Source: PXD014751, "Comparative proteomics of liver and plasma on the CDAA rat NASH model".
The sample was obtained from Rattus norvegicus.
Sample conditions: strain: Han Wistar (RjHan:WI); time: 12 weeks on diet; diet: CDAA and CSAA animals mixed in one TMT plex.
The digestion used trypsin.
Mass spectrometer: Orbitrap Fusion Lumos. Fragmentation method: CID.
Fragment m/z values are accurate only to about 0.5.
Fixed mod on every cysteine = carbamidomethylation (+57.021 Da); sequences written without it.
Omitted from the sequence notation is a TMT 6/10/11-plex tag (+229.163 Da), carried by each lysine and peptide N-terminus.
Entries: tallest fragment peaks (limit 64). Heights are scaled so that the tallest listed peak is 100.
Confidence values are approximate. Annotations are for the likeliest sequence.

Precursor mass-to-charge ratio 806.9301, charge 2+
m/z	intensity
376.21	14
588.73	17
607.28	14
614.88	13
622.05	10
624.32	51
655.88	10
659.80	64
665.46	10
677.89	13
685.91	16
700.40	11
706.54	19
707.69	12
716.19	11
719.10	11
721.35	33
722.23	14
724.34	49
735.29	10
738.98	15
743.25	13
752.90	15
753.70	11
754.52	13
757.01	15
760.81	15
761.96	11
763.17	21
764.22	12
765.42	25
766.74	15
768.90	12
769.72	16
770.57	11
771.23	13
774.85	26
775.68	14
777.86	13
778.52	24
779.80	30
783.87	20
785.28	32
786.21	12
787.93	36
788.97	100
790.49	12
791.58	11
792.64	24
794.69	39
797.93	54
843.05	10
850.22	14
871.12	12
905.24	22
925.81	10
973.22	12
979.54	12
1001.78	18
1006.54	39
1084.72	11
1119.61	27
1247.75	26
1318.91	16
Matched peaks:
y6	607.28
y7	706.54
b7	1006.54
b8	1119.61
b10	1247.75
b11	1318.91
precursor-H2O++	797.93
Suggested sequence: YGITWGVLGAAEF (confidence 85%)
PTMs: only the fixed ones | Molecular formula: C75[13C]4H114N15[15N]O20 | Monoisotopic mass: 1611.8500 Da | Precursor error: -2.7 ppm | Intensity explained: 15% | Bond coverage: 5 of 12 | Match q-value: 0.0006 | Precursor neutral mass: 1611.846 Da | Order not fixed by the main ion series: Y1-G6, G9-A10, E12-F13